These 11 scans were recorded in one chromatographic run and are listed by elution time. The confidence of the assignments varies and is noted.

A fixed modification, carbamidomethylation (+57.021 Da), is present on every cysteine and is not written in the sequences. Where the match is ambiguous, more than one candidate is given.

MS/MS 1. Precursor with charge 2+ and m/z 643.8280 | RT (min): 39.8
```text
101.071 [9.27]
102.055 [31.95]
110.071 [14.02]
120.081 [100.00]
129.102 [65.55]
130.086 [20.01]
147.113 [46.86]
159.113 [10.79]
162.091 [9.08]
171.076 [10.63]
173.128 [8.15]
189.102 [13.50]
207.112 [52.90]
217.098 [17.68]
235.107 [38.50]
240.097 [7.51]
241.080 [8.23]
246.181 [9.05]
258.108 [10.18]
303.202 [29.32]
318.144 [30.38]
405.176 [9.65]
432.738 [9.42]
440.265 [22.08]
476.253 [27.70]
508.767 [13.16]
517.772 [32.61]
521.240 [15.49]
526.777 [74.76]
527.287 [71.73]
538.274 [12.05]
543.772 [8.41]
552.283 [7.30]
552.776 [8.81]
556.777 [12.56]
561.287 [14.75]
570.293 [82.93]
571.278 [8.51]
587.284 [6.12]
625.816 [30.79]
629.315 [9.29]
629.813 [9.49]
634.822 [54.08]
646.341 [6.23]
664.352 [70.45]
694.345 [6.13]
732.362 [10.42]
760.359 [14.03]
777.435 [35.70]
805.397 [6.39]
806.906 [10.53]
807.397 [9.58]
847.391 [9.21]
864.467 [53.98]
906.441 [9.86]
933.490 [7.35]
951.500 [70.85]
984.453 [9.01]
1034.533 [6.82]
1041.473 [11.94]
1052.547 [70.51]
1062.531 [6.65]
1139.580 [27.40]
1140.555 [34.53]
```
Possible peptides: {"FSTSSLHSHGVK": "99%"}
Formula: C56H87N17O18; Precursor neutral mass: 1285.641 Da
Peak assignments: imm. H = 110.071, imm. F = 120.081, y1-H2O = 129.102, y1-NH3 = 130.086, y1 = 147.113, a2 = 207.112, b2-H2O = 217.098, b2 = 235.107, y2 = 246.181, y3 = 303.202, b3-H2O = 318.144, b4-H2O = 405.176, y8(2+) = 432.738, y4 = 440.265, y9(2+) = 476.253, y10-H2O(2+) = 517.772, b10(2+) = 521.240, y10(2+) = 526.777, y5 = 527.287, y11-H2O(2+) = 561.287, y11(2+) = 570.293, p-H2O(2+) = 634.822, y6-H2O = 646.341, y6 = 664.352, a7 = 732.362, b7 = 760.359, y7 = 777.435, b8 = 847.391, y8 = 864.467, y9-H2O = 933.490, y9 = 951.500, b9 = 984.453, y10-H2O = 1034.533, b10 = 1041.473, y10 = 1052.547, y11 = 1139.580

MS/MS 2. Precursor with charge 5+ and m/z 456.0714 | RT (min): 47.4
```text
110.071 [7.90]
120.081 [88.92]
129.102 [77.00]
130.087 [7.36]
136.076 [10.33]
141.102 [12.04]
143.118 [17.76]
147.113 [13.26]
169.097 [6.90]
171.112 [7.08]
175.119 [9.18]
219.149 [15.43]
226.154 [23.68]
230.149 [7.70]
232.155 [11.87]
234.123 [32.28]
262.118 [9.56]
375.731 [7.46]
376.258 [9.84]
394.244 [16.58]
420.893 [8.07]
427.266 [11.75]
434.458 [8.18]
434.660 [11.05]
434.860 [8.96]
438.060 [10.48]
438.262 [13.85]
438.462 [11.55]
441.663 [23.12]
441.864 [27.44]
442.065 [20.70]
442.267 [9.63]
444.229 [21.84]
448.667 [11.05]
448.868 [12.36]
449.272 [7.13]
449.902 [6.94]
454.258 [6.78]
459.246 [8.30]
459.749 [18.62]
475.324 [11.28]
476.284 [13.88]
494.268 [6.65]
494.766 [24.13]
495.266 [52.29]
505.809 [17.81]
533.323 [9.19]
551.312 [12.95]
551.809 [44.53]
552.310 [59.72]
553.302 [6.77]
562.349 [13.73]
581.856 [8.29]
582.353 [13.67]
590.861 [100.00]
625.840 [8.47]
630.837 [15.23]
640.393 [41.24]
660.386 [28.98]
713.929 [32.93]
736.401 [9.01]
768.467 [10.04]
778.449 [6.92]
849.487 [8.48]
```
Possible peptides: {"APKPPSTGLFVGLNKGHVVTKK as its M+1 isotope": "99%"}
Formula: C105H175N29O27; Precursor neutral mass: 2275.321 Da (M+1 peak)
Peak assignments: imm. H = 110.071, imm. F = 120.081, y1-H2O = 129.102, y1-NH3 = 130.087, a2 = 141.102, int(GL-CO) = 143.118, y1 = 147.113, b2 = 169.097, int(GL) = 171.112, int(PK) = 226.154, int(TK) = 230.149, y7-H2O(2+) = 375.731, y3 = 376.258, b4 = 394.244, y12(3+) = 427.266, y21(5+) = 441.663, y21(5+) M+1 = 441.864, y21(5+) M+2 = 442.065, y21(5+) M+3 = 442.267, y4 = 475.324, y13(3+) = 476.284, y9(2+) = 505.809, y10(2+) = 562.349, y11-H2O(2+) = 581.856, y11-NH3(2+) = 582.353, y11(2+) = 590.861, y12(2+) = 640.393, y19(3+) = 660.386, y13(2+) = 713.929, b8 = 736.401, y7 = 768.467, b9 = 849.487

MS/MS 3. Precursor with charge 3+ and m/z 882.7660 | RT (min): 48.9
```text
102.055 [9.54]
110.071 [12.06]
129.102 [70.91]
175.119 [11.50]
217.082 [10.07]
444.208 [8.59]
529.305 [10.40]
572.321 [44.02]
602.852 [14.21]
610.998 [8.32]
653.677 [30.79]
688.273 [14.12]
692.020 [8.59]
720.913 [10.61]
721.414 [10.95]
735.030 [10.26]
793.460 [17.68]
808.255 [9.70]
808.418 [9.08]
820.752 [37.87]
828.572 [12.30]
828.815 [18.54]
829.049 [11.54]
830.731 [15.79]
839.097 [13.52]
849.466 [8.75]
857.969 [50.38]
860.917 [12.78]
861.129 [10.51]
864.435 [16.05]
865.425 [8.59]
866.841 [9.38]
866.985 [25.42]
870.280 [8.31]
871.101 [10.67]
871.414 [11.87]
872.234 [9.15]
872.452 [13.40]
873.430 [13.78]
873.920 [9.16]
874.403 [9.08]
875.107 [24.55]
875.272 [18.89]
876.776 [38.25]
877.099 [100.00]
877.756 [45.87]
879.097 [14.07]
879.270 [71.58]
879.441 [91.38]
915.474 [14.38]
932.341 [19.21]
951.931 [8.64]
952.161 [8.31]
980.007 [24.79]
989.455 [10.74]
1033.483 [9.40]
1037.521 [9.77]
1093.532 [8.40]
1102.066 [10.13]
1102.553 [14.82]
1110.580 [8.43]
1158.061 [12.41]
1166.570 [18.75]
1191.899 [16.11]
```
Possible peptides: {"GEKEEDEDEQPRPIPFPRPQPR": "90%"}
Formula: C114H176N34O39; Precursor neutral mass: 2645.276 Da
Peak assignments: imm. E = 102.055, y1 = 175.119, b4 = 444.208, y10(2+) = 602.852, b6 = 688.273, y12-NH3(2+) = 720.913, y12-NH3(2+) M+1 = 721.414, y13(2+) = 793.460, y14-NH3(2+) = 849.466, y14(2+) = 857.969, p-H2O(3+) = 876.776, p-NH3(3+) = 877.099, y15(2+) = 915.474, b8 = 932.341, y16(2+) = 980.007, y17(2+) = 1037.521, y18-NH3(2+) = 1093.532, y18(2+) = 1102.066, y19-NH3(2+) = 1158.061, y19(2+) = 1166.570

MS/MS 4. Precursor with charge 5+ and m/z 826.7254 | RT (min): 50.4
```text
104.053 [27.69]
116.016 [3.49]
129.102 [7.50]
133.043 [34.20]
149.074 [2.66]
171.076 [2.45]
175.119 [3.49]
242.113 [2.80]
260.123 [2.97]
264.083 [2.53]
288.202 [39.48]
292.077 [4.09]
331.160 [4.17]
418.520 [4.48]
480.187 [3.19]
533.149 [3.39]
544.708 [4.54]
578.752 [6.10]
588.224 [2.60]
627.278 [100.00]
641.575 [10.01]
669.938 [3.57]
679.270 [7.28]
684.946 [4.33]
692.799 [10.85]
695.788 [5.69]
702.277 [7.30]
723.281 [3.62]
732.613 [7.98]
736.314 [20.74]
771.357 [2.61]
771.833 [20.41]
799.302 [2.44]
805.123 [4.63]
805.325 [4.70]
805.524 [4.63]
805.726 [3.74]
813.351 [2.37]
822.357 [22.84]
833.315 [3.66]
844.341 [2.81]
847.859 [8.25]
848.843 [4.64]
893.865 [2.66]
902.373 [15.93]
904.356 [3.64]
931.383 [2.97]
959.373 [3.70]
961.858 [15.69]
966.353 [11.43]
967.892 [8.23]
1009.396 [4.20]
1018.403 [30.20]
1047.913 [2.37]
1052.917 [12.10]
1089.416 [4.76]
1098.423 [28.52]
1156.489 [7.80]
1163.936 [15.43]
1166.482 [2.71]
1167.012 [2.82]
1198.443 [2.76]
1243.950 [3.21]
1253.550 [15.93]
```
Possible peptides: {"KSDHSSSDDESSKPCCDLCMCTASMPPQCHCADIR": "99%"}
Formula: C158H253N51O63S8; Precursor neutral mass: 4128.591 Da
Peak assignments: imm. M = 104.053, imm. C(cam) = 133.043, y1 = 175.119, int(TAS-H2O) = 242.113, int(TAS) = 260.123, int(CM-CO) = 264.083, y2 = 288.202, int(CM) = 292.077, b3 = 331.160, y10(3+) = 418.520, b9(2+) = 480.187, int(PCCD) = 533.149, b10(2+) = 544.708, y9(2+) = 578.752, b11(2+) = 588.224, y10(2+) = 627.278, b17(3+) = 641.575, b18(3+) = 679.270, y11(2+) = 692.799, b13(2+) = 695.788, b19(3+) = 732.613, y12(2+) = 736.314, y6 = 771.357, y13(2+) = 771.833, y14-H2O(2+) = 813.351, y14(2+) = 822.357, b8 = 844.341, y15-NH3(2+) = 893.865, y15(2+) = 902.373, y7 = 931.383, b9 = 959.373, b17(2+) = 961.858, y16(2+) = 967.892, b18-H2O(2+) = 1009.396, b18(2+) = 1018.403, y17(2+) = 1047.913, b19-H2O(2+) = 1089.416, b19(2+) = 1098.423, y9 = 1156.489, b20(2+) = 1163.936, b21(2+) = 1243.950, y10 = 1253.550

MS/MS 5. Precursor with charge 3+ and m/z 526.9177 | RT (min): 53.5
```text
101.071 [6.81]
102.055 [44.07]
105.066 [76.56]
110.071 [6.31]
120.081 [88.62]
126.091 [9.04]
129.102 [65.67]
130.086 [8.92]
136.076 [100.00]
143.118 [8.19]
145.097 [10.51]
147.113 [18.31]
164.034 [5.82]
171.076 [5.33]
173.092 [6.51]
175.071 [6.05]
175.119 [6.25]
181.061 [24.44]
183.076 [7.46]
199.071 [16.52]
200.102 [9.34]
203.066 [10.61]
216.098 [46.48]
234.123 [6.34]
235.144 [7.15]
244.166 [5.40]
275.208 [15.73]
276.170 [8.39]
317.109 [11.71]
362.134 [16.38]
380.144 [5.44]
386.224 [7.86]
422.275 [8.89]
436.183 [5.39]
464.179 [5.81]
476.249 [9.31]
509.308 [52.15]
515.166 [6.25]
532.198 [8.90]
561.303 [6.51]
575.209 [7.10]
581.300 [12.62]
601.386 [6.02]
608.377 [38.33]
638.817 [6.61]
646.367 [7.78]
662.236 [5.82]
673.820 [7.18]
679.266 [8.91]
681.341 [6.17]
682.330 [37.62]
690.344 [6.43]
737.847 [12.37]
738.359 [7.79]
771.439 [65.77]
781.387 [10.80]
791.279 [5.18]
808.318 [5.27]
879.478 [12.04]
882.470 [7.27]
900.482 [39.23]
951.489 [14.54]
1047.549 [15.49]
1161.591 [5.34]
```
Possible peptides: {"TGGSDGGGGSN[Deamidated]RPFRR": "40%"}
Precursor neutral mass: 1577.731 Da
Peak assignments: imm. F = 120.081, y1 = 175.119, b3 = 216.098, int(GGSD) = 317.109, b7 = 532.198, y11(2+) = 581.300, y12(2+) = 638.817, y13-NH3(2+) = 673.820, y13(2+) = 682.330, y9 = 1047.549, y11 = 1161.591

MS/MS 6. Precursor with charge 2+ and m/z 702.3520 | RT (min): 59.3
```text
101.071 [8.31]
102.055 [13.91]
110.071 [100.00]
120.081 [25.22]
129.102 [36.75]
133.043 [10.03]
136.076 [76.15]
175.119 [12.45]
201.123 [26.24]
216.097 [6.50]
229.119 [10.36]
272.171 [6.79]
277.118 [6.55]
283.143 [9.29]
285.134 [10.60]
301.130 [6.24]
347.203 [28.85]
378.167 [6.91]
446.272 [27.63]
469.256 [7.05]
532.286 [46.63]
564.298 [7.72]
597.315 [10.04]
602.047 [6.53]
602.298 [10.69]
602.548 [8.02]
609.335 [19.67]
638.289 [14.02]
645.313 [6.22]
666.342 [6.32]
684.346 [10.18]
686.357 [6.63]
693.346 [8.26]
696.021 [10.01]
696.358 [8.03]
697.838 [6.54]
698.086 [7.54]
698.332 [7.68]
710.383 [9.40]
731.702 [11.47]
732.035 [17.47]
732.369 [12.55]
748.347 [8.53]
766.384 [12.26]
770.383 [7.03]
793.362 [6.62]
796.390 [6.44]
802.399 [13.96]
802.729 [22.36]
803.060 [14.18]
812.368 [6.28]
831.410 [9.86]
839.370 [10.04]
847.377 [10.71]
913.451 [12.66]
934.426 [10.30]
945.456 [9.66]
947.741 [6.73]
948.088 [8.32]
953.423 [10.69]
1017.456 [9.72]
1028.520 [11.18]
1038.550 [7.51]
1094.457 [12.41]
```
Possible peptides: {"FETLFKN[Deamidated]QYGR": "55%", "FETLFKNQ[Deamidated]YGR": "20%"}
Precursor neutral mass: 1402.689 Da
Peak assignments for the leading candidate: imm. Q = 101.071, imm. E = 102.055, imm. F = 120.081, imm. Y = 136.076, y1 = 175.119, b2 = 277.118, b3 = 378.167, y9(2+) = 564.298, y5 = 638.289, p-H2O(2+) = 693.346, y6 = 766.384, y7 = 913.451

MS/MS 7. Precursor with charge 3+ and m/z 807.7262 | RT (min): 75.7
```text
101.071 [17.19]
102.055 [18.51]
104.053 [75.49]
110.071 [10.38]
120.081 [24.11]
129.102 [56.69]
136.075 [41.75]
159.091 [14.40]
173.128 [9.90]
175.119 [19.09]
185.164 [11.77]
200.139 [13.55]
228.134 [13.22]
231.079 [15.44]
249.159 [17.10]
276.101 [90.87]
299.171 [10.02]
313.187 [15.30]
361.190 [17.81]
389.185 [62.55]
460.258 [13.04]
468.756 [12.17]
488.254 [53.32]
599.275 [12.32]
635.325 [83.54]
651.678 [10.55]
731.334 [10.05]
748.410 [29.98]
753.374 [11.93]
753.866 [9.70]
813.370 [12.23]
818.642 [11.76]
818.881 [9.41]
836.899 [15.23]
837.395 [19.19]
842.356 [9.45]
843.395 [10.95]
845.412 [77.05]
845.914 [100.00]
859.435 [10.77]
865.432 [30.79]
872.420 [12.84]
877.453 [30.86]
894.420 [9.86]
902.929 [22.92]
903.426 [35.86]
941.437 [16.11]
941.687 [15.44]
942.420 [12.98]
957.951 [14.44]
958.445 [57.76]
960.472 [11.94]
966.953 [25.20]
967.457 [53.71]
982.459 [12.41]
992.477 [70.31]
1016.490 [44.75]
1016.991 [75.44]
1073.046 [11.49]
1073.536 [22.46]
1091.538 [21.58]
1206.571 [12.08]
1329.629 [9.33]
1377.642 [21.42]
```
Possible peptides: {"SGMLVQDPSKGNDVDEIFNQAR as its M+1 isotope": "99%"}
Formula: C101H162N30O37S; Precursor neutral mass: 2420.157 Da (M+1 peak)
Peak assignments: imm. Q = 101.071, imm. E = 102.055, imm. M = 104.053, imm. F = 120.081, y1 = 175.119, int(VQ-CO) = 200.139, int(VQ) = 228.134, b3 = 276.101, int(PSK) = 313.187, a4 = 361.190, b4 = 389.185, a5 = 460.258, b5 = 488.254, int(PSKGND) = 599.275, y5 = 635.325, b7 = 731.334, y6 = 748.410, y13(2+) = 753.374, y15-NH3(2+) = 836.899, y15-NH3(2+) M+1 = 837.395, y15(2+) = 845.412, y15(2+) M+1 = 845.914, y7-H2O = 859.435, y7 = 877.453, y16-NH3(2+) = 894.420, y16(2+) = 902.929, y16(2+) M+1 = 903.426, b18-H2O(2+) = 957.951, b18-NH3(2+) = 958.445, b18(2+) = 966.953, b18(2+) M+1 = 967.457, y8 = 992.477, y18(2+) = 1016.490, y18(2+) M+1 = 1016.991, y9-H2O = 1073.536, y9 = 1091.538, y10 = 1206.571, y12 = 1377.642

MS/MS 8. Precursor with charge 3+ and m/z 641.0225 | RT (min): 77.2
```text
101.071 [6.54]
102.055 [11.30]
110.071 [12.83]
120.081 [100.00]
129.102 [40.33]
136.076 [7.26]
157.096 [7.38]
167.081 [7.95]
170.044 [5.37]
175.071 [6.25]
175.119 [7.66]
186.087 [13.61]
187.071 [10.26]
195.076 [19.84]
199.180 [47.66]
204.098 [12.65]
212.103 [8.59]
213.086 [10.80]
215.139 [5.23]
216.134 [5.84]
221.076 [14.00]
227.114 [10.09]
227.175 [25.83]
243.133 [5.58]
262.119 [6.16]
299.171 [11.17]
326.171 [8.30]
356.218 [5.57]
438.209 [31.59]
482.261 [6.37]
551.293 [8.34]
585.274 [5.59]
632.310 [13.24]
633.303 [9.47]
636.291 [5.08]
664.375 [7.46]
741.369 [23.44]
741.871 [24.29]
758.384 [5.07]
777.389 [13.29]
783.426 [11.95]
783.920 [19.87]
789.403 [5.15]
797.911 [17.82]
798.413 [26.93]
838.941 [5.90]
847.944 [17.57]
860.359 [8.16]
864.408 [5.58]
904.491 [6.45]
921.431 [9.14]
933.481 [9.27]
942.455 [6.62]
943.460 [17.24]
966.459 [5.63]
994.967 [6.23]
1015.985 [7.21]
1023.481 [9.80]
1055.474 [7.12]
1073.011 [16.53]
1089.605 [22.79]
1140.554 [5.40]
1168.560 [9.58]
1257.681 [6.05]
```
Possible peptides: {"ILEFNSKPNTLLLPNHA": "99%"}
Formula: C88H141N23O25; Precursor neutral mass: 1920.046 Da
Peak assignments: imm. E = 102.055, imm. H = 110.071, imm. F = 120.081, a2 = 199.180, y2 = 227.114, b2 = 227.175, b3 = 356.218, y4 = 438.209, y5 = 551.293, y6 = 664.375, y14(2+) = 783.426, y14(2+) M+1 = 783.920, y15-H2O(2+) = 838.941, y15(2+) = 847.944, y16(2+) = 904.491, y10 = 1089.605, b11 = 1257.681

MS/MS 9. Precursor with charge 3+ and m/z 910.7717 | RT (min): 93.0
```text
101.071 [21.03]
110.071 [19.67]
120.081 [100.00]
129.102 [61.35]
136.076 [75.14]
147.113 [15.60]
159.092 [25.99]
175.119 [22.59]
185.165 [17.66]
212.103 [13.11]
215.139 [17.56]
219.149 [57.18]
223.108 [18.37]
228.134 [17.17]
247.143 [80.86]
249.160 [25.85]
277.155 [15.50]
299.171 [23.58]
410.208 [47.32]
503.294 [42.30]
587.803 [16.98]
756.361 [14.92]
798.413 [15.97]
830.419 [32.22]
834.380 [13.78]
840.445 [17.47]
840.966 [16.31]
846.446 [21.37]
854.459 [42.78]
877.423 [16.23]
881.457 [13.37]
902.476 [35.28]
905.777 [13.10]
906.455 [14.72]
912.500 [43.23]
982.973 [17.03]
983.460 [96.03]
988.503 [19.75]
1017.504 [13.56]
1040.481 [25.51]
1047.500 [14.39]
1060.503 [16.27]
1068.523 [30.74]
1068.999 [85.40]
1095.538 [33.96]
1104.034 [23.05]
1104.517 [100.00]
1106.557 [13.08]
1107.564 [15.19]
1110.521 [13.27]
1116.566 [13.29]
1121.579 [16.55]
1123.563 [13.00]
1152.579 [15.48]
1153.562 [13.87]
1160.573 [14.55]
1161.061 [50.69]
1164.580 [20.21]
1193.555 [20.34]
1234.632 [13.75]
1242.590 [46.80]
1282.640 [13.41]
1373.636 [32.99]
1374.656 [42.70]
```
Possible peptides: {"VFYLAGNPDIEHPETMQ[Deamidated]QQQQQK": "20%", "VFYLAGNPDIEHPETMQQ[Deamidated]QQQQK": "20%", "VFYLAGNPDIEHPETMQQQ[Deamidated]QQQK": "15%", "VFYLAGNPDIEHPETMQQQQQQ[Deamidated]K": "15%"}
Precursor neutral mass: 2729.293 Da
Peak assignments for the leading candidate: imm. Q = 101.071, imm. H = 110.071, imm. F = 120.081, y1-H2O = 129.102, imm. Y = 136.076, y1 = 147.113, int(NP) = 212.103, a2 = 219.149, b2 = 247.143, b3 = 410.208, y12(2+) = 756.361, y14(2+) = 877.423, y16(2+) = 983.460, y17(2+) = 1040.481, y8 = 1047.500, y18(2+) = 1068.999, y19(2+) = 1104.517, y20(2+) = 1161.061, y21(2+) = 1242.590, y11 = 1374.656

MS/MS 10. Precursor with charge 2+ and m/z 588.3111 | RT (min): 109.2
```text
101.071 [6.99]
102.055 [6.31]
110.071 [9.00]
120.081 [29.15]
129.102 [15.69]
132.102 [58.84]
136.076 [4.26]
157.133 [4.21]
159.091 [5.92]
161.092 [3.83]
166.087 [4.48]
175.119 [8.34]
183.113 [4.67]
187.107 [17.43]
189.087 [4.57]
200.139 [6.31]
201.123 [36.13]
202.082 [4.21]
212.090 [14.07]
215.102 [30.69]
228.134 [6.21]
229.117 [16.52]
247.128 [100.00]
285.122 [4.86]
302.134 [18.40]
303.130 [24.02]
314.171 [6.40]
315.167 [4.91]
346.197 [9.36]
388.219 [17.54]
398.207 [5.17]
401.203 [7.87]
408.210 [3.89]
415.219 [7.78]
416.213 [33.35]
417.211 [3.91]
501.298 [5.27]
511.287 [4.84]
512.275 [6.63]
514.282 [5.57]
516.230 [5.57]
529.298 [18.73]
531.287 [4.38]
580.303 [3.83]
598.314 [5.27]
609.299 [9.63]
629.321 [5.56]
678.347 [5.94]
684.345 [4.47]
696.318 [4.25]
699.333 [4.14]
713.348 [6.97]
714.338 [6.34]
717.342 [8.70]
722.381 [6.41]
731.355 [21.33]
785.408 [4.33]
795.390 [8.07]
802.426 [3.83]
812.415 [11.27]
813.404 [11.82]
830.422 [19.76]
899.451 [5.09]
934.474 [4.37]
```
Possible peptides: {"TSNILSDVVDL": "99%"}
Formula: C50H86N12O20; Precursor neutral mass: 1174.608 Da
Peak assignments: y1 = 132.102, a2 = 161.092, int(LS-H2O) = 183.113, int(DV-CO) = 187.107, b2 = 189.087, int(NI-CO) = 200.139, int(LS) = 201.123, int(SN) = 202.082, int(DV) = 215.102, int(NI) = 228.134, y2-H2O = 229.117, y2 = 247.128, b3-H2O = 285.122, int(SDV) = 302.134, b3 = 303.130, int(DVV) = 314.171, int(SNI) = 315.167, y3 = 346.197, a4 = 388.219, b4-H2O = 398.207, int(SDVV) = 401.203, int(LSDV) = 415.219, b4 = 416.213, b5-H2O = 511.287, b5-NH3 = 512.275, b5 = 529.298, b6-H2O = 598.314, b7-H2O = 713.348, b7 = 731.355, a8 = 802.426, b8-H2O = 812.415, b8-NH3 = 813.404, b8 = 830.422

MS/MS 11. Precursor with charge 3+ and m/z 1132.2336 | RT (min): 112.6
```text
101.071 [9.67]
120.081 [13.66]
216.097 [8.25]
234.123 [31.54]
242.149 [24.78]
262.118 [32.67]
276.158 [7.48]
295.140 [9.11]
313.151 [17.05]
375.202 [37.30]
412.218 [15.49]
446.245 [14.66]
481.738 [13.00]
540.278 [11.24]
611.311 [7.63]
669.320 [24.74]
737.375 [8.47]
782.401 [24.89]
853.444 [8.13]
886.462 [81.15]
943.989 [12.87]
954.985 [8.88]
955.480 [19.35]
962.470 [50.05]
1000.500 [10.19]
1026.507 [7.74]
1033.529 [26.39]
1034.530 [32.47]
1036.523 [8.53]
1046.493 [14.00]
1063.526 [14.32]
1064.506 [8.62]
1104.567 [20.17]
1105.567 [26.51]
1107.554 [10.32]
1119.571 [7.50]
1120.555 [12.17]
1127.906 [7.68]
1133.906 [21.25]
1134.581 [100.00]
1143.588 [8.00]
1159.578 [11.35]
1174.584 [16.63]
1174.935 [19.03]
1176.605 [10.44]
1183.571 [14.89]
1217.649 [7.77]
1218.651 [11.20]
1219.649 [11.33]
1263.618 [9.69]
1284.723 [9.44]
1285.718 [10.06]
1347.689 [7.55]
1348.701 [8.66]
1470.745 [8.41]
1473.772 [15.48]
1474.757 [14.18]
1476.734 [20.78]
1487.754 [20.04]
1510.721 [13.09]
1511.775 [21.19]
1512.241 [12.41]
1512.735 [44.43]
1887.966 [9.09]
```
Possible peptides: unknown
Precursor neutral mass: 3393.679 Da

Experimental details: Bead-beating lysis in 5% SDS, S-Trap digestion with trypsin, 1 µg peptides on 75 cm PepMap C18 nanoLC, 140 min gradient, Orbitrap Exploris 480 DDA top-15. Experimental condition: material: tempeh; extract: SDS lysate, S-Trap tryptic peptides. The proteins were cleaved with trypsin. Fragmentation was carried out by HCD, with Orbitrap Exploris 480 as the instrument.